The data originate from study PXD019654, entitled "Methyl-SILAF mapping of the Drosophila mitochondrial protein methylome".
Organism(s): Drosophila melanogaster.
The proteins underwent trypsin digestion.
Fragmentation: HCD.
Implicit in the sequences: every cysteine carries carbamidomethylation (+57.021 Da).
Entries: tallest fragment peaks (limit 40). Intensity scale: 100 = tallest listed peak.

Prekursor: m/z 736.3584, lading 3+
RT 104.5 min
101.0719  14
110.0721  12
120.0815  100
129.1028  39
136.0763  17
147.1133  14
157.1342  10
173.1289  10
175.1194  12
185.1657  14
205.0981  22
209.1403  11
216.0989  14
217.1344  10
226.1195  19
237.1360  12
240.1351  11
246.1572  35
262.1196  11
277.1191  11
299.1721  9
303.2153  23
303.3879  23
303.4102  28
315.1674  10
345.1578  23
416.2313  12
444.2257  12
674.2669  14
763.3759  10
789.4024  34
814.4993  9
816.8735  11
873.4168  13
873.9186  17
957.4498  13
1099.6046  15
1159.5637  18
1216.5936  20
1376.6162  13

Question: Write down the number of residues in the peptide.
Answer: Residue count: 20.

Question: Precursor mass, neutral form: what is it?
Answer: Take the m/z, subtract 1.00728, multiply what remains by 3, and you get 2206.053 Da.

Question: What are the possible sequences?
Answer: FGGTVLANACGPCIGQWDRK 0.99

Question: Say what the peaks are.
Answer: y1 = 147.1133; y2 = 303.2153; y6 = 789.4024; y9 = 1159.5637; y10 = 1216.5936; y11 = 1376.6162; y14^2 = 816.8735; y15^2 = 873.4168; b2 = 205.0981; b3 = 262.1196; y1-H2O = 129.1028; b4-H2O = 345.1578; b5-H2O = 444.2257; int. GGT = 216.0989; int. LAN = 299.1721; int. GGTV = 315.1674; Q immonium = 101.0719; F immonium = 120.0815; y15^2 13C = 873.9186

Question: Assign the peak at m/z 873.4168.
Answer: That's y15^2 at m/z 873.4168, in other words the last 15 residues (LANACGPCIGQWDRK), charge 2+.

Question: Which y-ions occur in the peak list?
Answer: y1, y2, y6, y9, y10, y11, y14 and y15.

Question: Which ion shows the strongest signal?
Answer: m/z 120.0815 is identified as F immonium, representing the immonium ion of phenylalanine.

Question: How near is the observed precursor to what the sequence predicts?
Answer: Theoretical m/z 736.3543; mass error +5.5 ppm.